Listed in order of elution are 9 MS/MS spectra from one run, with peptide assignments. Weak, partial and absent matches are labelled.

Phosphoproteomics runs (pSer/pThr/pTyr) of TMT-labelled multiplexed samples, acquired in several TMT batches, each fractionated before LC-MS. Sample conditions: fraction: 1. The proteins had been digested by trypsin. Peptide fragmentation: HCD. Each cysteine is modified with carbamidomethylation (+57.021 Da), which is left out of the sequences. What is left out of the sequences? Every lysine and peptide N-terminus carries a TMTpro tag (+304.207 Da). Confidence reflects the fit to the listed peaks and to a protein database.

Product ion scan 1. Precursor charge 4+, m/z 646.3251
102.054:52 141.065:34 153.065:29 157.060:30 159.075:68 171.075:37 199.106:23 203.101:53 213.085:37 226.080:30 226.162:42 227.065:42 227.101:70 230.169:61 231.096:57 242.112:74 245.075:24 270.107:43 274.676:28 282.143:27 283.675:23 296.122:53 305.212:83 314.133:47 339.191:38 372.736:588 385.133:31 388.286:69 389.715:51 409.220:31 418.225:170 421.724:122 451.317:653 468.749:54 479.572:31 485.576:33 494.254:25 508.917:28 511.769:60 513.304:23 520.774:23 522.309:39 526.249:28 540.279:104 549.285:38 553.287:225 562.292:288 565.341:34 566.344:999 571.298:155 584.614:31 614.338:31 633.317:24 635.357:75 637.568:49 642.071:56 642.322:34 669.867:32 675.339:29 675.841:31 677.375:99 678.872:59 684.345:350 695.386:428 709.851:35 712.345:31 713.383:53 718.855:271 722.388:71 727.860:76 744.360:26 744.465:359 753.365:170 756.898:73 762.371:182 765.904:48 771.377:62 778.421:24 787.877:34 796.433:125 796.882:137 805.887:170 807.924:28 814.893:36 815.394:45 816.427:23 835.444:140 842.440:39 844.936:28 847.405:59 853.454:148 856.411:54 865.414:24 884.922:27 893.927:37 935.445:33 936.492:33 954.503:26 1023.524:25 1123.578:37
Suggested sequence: SRLT(+79.97)PTTPESSSTGTEDK [strong]; alternatively S(+79.97)RLTPTTPESSSTGTEDK [very weak]
Localization is not certain.
Observed mass: 2581.271 Da
Fragment assignments (top candidate):
immonium E: 102.054
internal TG-H2O: 141.065
internal TG: 159.075
internal PT: 199.106
internal TT: 203.101
internal TE-H2O: 213.085
y1++: 226.162
internal ED-H2O: 227.065
internal PE: 227.101
internal TE: 231.096
internal ED: 245.075
b2++: 274.676
y2++: 283.675
internal PES-H2O: 296.122
cleaved tag: 305.212
internal PES: 314.133
y3-H2O++: 339.191
b4-H3PO4++: 372.736
y4-H2O++: 389.715
y5-H2O++: 418.225
b4++: 421.724
y1: 451.317
y6-H2O++: 468.749
b6-H2O++: 511.769
b6++: 520.774
b7-H3PO4++: 522.309
internal PTTPE: 526.249
b7-H2O++: 562.292
y2: 566.344
b7++: 571.298
b9-H3PO4++: 635.357
precursor-NH3++++: 642.071
precursor-NH3++++ 13C: 642.322
b9-H2O++: 675.339
b9-H2O++ 13C: 675.841
y3-H2O: 677.375
b10-H3PO4++: 678.872
b9++: 684.345
y3: 695.386
y11-H2O++: 712.345
b10-H2O++: 718.855
b11-H3PO4++: 722.388
b10++: 727.860
b4-H3PO4: 744.465
b11-H2O++: 762.371
b12-H3PO4++: 765.904
b11++: 771.377
y4-H2O: 778.421
y4: 796.433
b12-H2O++: 805.887
b12++: 814.893
b12++ 13C: 815.394
b13-H3PO4++: 816.427
y5-H2O: 835.444
b4: 842.440
b14-H3PO4++: 844.936
y5: 853.454
b13-H2O++: 856.411
b13++: 865.414
b14-H2O++: 884.922
b14++: 893.927
b15-H2O++: 935.445
y6-H2O: 936.492
y6: 954.503
b7-H2O: 1123.578

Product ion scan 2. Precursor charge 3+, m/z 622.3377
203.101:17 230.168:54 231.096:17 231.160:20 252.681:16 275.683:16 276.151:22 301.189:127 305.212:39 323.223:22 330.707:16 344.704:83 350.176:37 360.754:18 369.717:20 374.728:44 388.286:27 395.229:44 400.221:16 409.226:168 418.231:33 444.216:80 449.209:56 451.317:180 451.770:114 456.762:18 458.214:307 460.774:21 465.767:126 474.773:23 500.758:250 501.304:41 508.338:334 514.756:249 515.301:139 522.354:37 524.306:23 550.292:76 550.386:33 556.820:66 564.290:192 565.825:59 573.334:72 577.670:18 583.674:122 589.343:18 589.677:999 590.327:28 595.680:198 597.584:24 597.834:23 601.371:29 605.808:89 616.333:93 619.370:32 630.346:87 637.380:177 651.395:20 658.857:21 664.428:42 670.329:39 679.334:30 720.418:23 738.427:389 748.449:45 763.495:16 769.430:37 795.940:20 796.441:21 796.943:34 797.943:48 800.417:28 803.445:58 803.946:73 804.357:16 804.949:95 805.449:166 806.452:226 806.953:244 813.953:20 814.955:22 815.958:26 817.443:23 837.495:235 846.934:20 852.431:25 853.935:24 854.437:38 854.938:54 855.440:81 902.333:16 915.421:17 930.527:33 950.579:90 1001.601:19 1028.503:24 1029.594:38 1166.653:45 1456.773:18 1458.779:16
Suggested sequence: RAS(+79.97)SEIVTEGK [very strong]
Observed mass: 1863.991 Da
Fragment assignments:
internal TE-CO: 203.101
internal TE: 231.096
b1++: 231.160
b3-H3PO4++: 301.189
cleaved tag: 305.212
b4-H3PO4++: 344.704
b3++: 350.176
y4++: 369.717
b5-H3PO4++: 409.226
b5-H2O++: 449.209
y1: 451.317
b5++: 458.214
b6-H3PO4++: 465.767
y2: 508.338
b6++: 514.756
b7-H3PO4++: 515.301
b7++: 564.290
b8-H3PO4++: 565.825
precursor-H3PO4+++: 589.677
b3-H3PO4: 601.371
b8-H2O++: 605.808
precursor-H2O+++: 616.333
y3-H2O: 619.370
b9-H3PO4++: 630.346
y3: 637.380
b10-H3PO4++: 658.857
b9-H2O++: 670.329
b9++: 679.334
y4-H2O: 720.418
y4: 738.427
b5-H3PO4: 817.443
y5: 837.495
b5: 915.421
b6-H3PO4: 930.527
y6: 950.579
b6: 1028.503
b7-H3PO4: 1029.594
y8: 1166.653

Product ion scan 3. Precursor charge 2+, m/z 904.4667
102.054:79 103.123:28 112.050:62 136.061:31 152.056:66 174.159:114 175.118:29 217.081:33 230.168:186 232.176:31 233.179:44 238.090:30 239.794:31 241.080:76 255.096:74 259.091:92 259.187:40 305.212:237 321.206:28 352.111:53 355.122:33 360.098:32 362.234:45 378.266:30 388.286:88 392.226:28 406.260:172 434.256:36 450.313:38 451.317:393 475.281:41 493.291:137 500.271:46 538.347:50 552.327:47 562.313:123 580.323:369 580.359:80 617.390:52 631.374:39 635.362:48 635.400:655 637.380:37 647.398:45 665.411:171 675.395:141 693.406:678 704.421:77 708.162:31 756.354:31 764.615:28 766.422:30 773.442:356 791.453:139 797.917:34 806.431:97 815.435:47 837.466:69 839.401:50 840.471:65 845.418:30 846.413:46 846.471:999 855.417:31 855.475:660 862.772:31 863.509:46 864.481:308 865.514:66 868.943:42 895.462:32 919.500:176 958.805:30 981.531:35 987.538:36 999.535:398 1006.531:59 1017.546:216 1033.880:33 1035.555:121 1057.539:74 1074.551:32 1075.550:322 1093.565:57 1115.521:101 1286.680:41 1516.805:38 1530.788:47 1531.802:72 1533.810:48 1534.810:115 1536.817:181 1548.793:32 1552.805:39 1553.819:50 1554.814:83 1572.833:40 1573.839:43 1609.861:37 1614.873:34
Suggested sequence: TSSLPESS(+79.97)PSK [very strong]
Observed mass: 1806.919 Da
Fragment assignments:
immonium E: 102.054
internal ES: 217.081
cleaved tag: 305.212
a1: 378.266
b1: 406.260
y1: 451.317
b2-H2O: 475.281
b2: 493.291
y2: 538.347
a3: 552.327
b3-H2O: 562.313
b3: 580.323
y3-H2O: 617.390
y3: 635.400
a4: 665.411
b4-H2O: 675.395
b4: 693.406
y4-H3PO4: 704.421
y5-H3PO4: 791.453
precursor-H3PO4++: 855.475
precursor-H2O++: 895.462
b6: 919.500
b7: 1006.531
y7-H3PO4: 1017.546
b8-H3PO4: 1075.550
y7: 1115.521

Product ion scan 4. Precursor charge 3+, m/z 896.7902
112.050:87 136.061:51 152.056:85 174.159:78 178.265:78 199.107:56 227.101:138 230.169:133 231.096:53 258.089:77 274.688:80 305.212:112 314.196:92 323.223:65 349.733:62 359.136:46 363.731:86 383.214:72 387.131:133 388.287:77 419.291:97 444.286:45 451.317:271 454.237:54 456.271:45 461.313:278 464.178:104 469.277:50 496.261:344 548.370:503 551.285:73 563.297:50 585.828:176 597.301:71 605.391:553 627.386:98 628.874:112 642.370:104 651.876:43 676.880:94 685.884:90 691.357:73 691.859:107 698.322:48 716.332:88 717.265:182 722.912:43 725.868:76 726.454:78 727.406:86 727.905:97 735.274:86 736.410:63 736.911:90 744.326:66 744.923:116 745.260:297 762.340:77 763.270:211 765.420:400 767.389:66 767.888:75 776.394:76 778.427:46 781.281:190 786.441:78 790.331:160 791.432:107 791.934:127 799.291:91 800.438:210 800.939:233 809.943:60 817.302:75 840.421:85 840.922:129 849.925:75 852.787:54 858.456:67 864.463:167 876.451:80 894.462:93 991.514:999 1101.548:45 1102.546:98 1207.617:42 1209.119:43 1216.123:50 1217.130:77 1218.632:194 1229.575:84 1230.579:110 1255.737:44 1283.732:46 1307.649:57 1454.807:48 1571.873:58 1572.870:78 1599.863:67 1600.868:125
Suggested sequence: RPS(+79.97)VTQGTGLSTQPECGPK [strong]
Observed mass: 2687.349 Da
Fragment assignments:
internal PE-CO: 199.107
internal PE: 227.101
y2++: 274.688
cleaved tag: 305.212
b3-H3PO4++: 314.196
b4-H3PO4++: 363.731
y4++: 383.214
internal PEC: 387.131
y1: 451.317
b5-H2O++: 454.237
b1: 461.313
y6++: 496.261
y2: 548.370
y7-H2O++: 551.285
b9-H3PO4++: 585.828
b8-H2O++: 597.301
y3: 605.391
b3-H3PO4: 627.386
b10-H3PO4++: 642.370
b11-H3PO4++: 685.884
b10++: 691.357
b10++ 13C: 691.859
b11-H2O++: 725.868
b4-H3PO4: 726.454
b12-H3PO4++: 736.410
b12-H3PO4++ 13C: 736.911
y4: 765.420
b12-H2O++: 776.394
b13-H3PO4++: 800.438
b13-H3PO4++ 13C: 800.939
b13-H2O++: 840.421
b13-H2O++ 13C: 840.922
y5-H2O: 876.451
y5: 894.462
y6: 991.514
y7-NH3: 1102.546
b10-H3PO4: 1283.732
y9: 1307.649
b13-H3PO4: 1599.863
b13-H3PO4 13C: 1600.868

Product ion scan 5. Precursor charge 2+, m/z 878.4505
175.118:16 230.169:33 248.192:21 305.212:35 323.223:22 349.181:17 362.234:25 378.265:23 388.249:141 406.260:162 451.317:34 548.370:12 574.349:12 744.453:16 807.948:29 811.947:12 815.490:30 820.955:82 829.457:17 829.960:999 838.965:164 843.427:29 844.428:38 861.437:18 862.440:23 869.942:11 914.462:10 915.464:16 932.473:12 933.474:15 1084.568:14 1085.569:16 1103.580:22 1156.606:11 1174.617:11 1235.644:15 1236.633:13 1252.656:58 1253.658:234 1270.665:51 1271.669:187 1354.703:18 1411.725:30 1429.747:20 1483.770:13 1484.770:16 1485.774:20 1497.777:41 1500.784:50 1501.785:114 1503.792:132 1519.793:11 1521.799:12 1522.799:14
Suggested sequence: TPAGLAPTNLS(+79.97)SSR [weak]; alternatively TPAGLAPT(+79.97)NLSSSR [very weak]
Localization is not certain.
Observed mass: 1754.886 Da
Fragment assignments (top candidate):
y1: 175.118
cleaved tag: 305.212
y3: 349.181
a1: 378.265
b1: 406.260
b3: 574.349
b5: 744.453
b6: 815.490
precursor-H3PO4++: 829.457
y8-H3PO4: 843.427
y9-H3PO4: 914.462
y11-H3PO4: 1084.568
y11-H3PO4 13C: 1085.569
y13-H3PO4: 1252.656

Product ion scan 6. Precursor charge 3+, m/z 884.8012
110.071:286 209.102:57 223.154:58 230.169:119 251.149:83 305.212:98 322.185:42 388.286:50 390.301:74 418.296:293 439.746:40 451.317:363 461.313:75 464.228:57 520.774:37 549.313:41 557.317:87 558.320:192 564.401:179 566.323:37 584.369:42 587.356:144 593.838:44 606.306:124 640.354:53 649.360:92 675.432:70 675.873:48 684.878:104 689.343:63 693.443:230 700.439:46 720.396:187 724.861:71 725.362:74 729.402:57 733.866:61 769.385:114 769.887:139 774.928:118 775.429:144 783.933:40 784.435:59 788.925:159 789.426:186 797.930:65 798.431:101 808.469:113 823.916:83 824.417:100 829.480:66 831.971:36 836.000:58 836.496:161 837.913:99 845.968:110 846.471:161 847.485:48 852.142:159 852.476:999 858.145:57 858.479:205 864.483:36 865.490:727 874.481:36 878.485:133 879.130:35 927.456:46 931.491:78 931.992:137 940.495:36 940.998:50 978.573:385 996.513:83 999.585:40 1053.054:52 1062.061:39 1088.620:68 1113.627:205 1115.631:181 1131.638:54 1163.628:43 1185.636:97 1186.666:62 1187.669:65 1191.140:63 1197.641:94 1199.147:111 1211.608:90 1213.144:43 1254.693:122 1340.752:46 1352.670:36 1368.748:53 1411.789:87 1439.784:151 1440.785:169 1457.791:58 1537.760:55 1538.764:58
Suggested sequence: RGS(+79.97)LELGNPSAAHLGDELK [strong]
Observed mass: 2651.382 Da
Fragment assignments:
immonium H: 110.071
internal AH: 209.102
internal HL-CO: 223.154
internal HL: 251.149
cleaved tag: 305.212
internal AHL: 322.185
y1: 451.317
b1: 461.313
b5++: 464.228
b6++: 520.774
y7-H2O++: 549.313
b8-H3PO4++: 557.317
y7++: 558.320
y2: 564.401
b3-H3PO4: 587.356
y8++: 593.838
b8++: 606.306
b10-H3PO4++: 649.360
y3-H2O: 675.432
b11-H3PO4++: 684.878
b10-H2O++: 689.343
y3: 693.443
b4-H3PO4: 700.439
b12-H3PO4++: 720.396
b11-H2O++: 724.861
b11-H2O++ 13C: 725.362
b11++: 733.866
b12++: 769.385
b12++ 13C: 769.887
b13-H3PO4++: 788.925
b13-H3PO4++ 13C: 789.426
y13-H2O++: 797.930
y13-H2O++ 13C: 798.431
y4: 808.469
b5-H3PO4: 829.480
b13++: 837.913
y5-H2O: 847.485
precursor-H3PO4+++: 852.142
y5: 865.490
precursor-NH3+++: 879.130
b5: 927.456
b16-H3PO4++: 931.491
b16-H3PO4++ 13C: 931.992
y6: 978.573
b7-H3PO4: 999.585
b8-H3PO4: 1113.627
y7: 1115.631
y8: 1186.666
y8 13C: 1187.669
b8: 1211.608
b11-H3PO4: 1368.748
b12-H3PO4: 1439.784
b12-H3PO4 13C: 1440.785
b12: 1537.760
b12 13C: 1538.764

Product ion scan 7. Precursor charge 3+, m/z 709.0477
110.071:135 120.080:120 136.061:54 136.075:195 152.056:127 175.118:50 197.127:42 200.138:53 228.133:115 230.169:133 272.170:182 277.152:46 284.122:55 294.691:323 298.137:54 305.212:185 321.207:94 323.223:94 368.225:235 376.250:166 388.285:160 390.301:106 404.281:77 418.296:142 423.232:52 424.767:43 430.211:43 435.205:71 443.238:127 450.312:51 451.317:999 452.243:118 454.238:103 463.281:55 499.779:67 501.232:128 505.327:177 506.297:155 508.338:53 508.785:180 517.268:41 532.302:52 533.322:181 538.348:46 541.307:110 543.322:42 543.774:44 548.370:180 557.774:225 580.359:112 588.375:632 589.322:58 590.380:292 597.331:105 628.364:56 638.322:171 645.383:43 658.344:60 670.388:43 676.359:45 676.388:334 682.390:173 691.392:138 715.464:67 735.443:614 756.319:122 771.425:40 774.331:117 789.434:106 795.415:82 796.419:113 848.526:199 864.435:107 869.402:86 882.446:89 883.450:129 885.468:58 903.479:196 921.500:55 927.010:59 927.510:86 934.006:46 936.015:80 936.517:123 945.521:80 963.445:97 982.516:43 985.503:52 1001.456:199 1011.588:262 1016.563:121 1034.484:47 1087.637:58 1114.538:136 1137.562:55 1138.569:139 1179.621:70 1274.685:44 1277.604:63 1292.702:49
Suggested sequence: ASS(+79.97)GSINIYLFHK [strong]
Observed mass: 2124.121 Da
Fragment assignments:
immonium H: 110.071
immonium F: 120.080
immonium Y: 136.075
internal IN-CO: 200.138
internal IN: 228.133
internal IY: 277.152
y2++: 294.691
cleaved tag: 305.212
y3++: 368.225
b1: 376.250
y4++: 424.767
y1: 451.317
b2: 463.281
y5++: 506.297
b3-H3PO4: 532.302
y2: 588.375
b4-H3PO4: 589.322
b5-H3PO4: 676.359
precursor-H3PO4+++: 676.388
y3: 735.443
b5-H2O: 756.319
b5: 774.331
b6-H3PO4: 789.434
y4: 848.526
b6-H2O: 869.402
b7-H3PO4: 903.479
b7: 1001.456
y5: 1011.588
b8-H3PO4: 1016.563
b8: 1114.538
b9-H3PO4: 1179.621
b9: 1277.604
b10-H3PO4: 1292.702

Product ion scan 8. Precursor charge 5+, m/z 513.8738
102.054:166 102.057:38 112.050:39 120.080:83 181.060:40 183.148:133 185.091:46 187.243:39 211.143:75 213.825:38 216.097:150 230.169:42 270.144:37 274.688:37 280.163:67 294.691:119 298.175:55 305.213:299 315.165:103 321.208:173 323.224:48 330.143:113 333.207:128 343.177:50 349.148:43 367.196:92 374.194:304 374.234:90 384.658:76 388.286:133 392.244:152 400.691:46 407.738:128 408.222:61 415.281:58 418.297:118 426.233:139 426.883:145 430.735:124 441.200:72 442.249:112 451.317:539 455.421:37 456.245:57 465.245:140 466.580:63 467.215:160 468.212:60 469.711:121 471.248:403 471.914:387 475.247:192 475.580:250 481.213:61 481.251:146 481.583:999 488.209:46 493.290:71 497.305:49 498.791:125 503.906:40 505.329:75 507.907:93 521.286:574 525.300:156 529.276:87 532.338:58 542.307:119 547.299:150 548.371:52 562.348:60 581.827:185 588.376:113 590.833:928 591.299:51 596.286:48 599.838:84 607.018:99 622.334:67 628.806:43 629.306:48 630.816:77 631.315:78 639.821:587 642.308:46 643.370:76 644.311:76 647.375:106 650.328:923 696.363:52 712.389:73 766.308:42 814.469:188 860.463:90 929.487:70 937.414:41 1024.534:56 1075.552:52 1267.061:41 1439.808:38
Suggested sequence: SEQ(+0.98)PLSQVLPS(+79.97)LSPEHK [moderate]
Observed mass: 2564.333 Da
Fragment assignments:
immonium E: 102.054
internal PLS-H2O: 280.163
y2++: 294.691
internal PLS: 298.175
cleaved tag: 305.213
internal SQV: 315.165
b1: 392.244
y4++: 407.738
internal PLSQ: 426.233
y8+++: 426.883
y5-H2O++: 442.249
y1: 451.317
a2: 493.290
y6-H2O++: 498.791
b2: 521.286
internal PLSQV: 525.300
y7-H3PO4++: 542.307
y2: 588.376
y8-H3PO4++: 590.833
y7++: 591.299
a3: 622.334
y8-H2O++: 630.816
y8-H2O++ 13C: 631.315
y8++: 639.821
y9-H3PO4++: 647.375
b3: 650.328
y9++: 696.363
y4: 814.469
b5: 860.463
b6-H2O: 929.487
b7: 1075.552

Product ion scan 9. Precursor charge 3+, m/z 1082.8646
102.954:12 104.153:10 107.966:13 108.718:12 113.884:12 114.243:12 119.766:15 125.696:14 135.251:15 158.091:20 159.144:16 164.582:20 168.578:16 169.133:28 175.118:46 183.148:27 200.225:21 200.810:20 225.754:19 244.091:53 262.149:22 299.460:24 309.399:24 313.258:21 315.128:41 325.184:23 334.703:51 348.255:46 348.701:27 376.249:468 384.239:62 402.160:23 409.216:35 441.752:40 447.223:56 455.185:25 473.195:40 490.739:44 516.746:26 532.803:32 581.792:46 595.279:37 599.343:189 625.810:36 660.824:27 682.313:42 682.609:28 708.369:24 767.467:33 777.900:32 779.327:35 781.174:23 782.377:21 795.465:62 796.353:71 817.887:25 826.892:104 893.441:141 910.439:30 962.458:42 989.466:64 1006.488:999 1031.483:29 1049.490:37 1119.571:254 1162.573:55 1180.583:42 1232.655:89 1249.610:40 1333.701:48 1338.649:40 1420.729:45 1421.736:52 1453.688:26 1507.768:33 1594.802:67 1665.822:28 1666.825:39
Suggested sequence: APGS(+79.97)PVSSLSADQASSSTLLPLNSGEFSR [very strong]
Observed mass: 3245.572 Da
Fragment assignments:
y1-NH3: 158.091
y1: 175.118
internal DQ: 244.091
y2: 262.149
internal ADQ: 315.128
internal PLN: 325.184
a1: 348.255
b1: 376.249
internal SADQ: 402.160
y3: 409.216
y5: 595.279
b4-H3PO4: 599.343
y6: 682.313
y7-NH3: 779.327
b6-H3PO4: 795.465
y7: 796.353
b6: 893.441
b7-H2O: 962.458
y9-NH3: 989.466
y9: 1006.488
b8-H2O: 1049.490
y10: 1119.571
b9-H2O: 1162.573
b9: 1180.583
y11: 1232.655
b10-H2O: 1249.610
y12: 1333.701
b11: 1338.649
y13: 1420.729
y13 13C: 1421.736
b12: 1453.688
y14: 1507.768
y15: 1594.802
y16: 1665.822
y16 13C: 1666.825